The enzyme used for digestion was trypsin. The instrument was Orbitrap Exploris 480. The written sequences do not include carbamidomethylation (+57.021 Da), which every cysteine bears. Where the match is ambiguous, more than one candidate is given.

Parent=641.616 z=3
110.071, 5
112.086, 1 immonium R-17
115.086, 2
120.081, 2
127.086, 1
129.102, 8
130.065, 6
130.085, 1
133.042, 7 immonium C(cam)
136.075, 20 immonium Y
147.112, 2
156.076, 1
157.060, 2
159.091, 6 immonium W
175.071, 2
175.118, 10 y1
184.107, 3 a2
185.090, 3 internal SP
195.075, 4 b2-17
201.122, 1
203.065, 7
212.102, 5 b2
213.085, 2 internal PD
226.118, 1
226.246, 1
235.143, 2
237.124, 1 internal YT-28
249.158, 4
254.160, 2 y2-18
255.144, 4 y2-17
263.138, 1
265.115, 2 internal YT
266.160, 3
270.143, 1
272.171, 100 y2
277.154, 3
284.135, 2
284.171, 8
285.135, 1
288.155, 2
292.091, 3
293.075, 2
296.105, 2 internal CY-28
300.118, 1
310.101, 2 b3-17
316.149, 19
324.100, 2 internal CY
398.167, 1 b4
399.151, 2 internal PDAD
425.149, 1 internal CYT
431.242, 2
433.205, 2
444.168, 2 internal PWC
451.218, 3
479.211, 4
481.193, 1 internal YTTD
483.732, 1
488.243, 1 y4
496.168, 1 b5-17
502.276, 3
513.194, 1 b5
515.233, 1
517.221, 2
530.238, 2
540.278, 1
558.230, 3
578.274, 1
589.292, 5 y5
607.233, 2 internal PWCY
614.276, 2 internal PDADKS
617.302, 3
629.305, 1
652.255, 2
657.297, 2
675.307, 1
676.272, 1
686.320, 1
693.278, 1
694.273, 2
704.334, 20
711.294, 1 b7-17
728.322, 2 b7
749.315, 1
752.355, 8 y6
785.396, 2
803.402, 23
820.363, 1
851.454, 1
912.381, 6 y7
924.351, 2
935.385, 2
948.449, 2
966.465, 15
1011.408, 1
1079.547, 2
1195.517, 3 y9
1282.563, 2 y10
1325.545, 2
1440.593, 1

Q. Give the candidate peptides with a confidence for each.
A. NPDADKSPWCYTTDPR
Confidence: near certain
Likely co-fragmented peptide: SDLYVSDAFHK/2 at m/z 641.31, with y1 147.112, b2 203.065, y2 284.171, b3 316.149, y3 431.242, b4 479.211, y4 502.276, y5 617.302, y6 704.334, y7 803.402, y8 966.465, y9 1079.547